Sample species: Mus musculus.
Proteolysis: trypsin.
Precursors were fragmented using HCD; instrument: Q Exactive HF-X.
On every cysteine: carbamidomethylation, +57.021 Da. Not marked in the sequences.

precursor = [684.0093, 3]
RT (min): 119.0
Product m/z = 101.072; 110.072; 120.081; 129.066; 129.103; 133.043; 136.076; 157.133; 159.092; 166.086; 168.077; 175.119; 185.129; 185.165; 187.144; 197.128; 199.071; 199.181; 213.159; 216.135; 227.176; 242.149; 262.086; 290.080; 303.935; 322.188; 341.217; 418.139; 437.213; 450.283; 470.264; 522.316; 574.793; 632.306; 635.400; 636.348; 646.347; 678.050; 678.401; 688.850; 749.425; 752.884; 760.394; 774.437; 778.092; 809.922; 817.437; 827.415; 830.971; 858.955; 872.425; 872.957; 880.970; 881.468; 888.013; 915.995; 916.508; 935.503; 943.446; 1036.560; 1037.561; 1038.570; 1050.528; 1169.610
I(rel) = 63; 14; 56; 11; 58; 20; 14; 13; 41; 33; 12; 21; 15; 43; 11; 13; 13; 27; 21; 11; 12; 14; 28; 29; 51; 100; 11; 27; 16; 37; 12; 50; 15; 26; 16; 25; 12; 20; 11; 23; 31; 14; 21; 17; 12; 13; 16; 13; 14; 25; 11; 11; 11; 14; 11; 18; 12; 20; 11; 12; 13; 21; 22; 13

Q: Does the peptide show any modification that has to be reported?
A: No.

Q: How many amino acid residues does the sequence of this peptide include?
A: Number of residues: 16.

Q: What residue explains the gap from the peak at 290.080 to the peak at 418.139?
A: Delta = 128.059; match: glutamine (Q) (residue mass 128.059).

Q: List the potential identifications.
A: CEQLDLLQDWLADFRK - confident, 99%

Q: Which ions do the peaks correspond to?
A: immonium Q (101.07) | immonium F (120.08) | y1-H2O+ (129.10) | a1+ (133.04) | immonium W (159.09) | a2+ (262.09) | b2+ (290.08) | b3+ (418.14) | y3+ (450.28) | internal-QLDL (470.26) | y5+ (636.35) | y10++ (646.35) | y6+ (749.43) | y12++ (760.39) | b7+ (872.43) | y14++ (880.97) | y14++ isotope (881.47) | y7+ (935.50) | b15-H2O++ (943.45) | y8+ (1050.53)

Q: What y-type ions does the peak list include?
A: y3, y5, y6, y7, y8, y10, y12 and y14.

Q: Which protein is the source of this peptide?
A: Sphingomyelin phosphodiesterase 3 (Smpd3, Q9JJY3), residues 471 to 486.

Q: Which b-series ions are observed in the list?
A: b2, b3 and b7.

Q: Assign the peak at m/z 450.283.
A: At m/z 450.283: y3+, corresponding to the last 3 residues (FRK), charge 1+.